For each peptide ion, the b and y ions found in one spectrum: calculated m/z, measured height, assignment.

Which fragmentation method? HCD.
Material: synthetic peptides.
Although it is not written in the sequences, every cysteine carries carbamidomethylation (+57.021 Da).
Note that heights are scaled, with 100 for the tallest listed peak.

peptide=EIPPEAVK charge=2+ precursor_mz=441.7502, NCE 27
147.11	3	y1
243.13	6	b2
246.18	1	y2
272.16	1	y5^2
317.22	1	y3
320.69	100	y6^2
377.23	1	y7^2
446.26	1	y4
543.31	19	y5
640.37	63	y6

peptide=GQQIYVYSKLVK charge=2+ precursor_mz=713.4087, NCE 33
147.11	52	y1
186.09	70	b2
246.18	9	y2
314.15	90	b3
359.27	9	y3
427.23	15	b4
487.36	10	y4
574.39	15	y5
590.29	7	b5
737.46	43	y6
836.52	39	y7
852.43	26	b7
999.59	100	y8
1112.67	35	y9
1240.73	14	y10

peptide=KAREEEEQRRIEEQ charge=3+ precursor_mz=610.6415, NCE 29
147.08	81	y1
479.76	100	y7^2
544.28	45	y8^2
608.80	22	y9^2
614.33	16	b5
656.84	8	b10^2
737.84	11	y11^2
743.37	11	b6
777.90	11	b12^2
851.41	8	y13^2
872.41	35	b7

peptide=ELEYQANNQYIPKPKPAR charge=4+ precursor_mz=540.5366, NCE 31
172.11	4	y3^2
175.12	6	y1
243.13	19	b2
246.16	1	y2
284.68	12	y5^2
343.21	17	y3
348.73	6	y6^2
372.18	10	b3
397.26	100	y7^2
437.92	5	y11^3
453.80	37	y8^2
471.30	2	y4
475.94	4	y12^3
499.62	9	y13^3
535.24	4	b4
535.33	65	y9^2
542.30	6	y14^3
568.36	70	y5
596.66	7	y15^3
599.36	22	y10^2
656.38	31	y11^2
662.34	3	b17^3
663.30	4	b5
696.45	3	y6
713.40	30	y12^2
734.34	3	b6
748.92	50	y13^2
793.50	69	y7
812.95	9	y14^2
894.48	1	y15^2
906.59	7	y8
1069.65	4	y9
1197.71	1	y10

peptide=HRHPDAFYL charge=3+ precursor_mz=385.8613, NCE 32
132.10	27	y1
216.12	1	b3^2
264.64	1	b4^2
294.17	10	b2
295.17	2	y2
322.16	100	b5^2
357.68	56	b6^2
431.23	21	b3
431.71	7	y7^2
643.31	16	b5
714.34	21	b6
861.41	11	b7
862.41	6	y7

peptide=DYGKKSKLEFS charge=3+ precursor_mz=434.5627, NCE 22
106.05	29	y1
253.12	5	y2
279.10	6	b2
296.66	1	b5^2
336.12	1	b3
340.17	1	b6^2
404.22	1	b7^2
419.74	1	y7^2
460.76	2	b8^2
464.21	1	b4
483.78	1	y8^2
512.30	51	y9^2
525.28	17	b9^2
592.31	1	b5
593.83	8	y10^2
598.82	100	b10^2
623.34	1	y5
679.34	1	b6
710.37	2	y6
838.47	1	y7
920.52	1	b8
1049.56	1	b9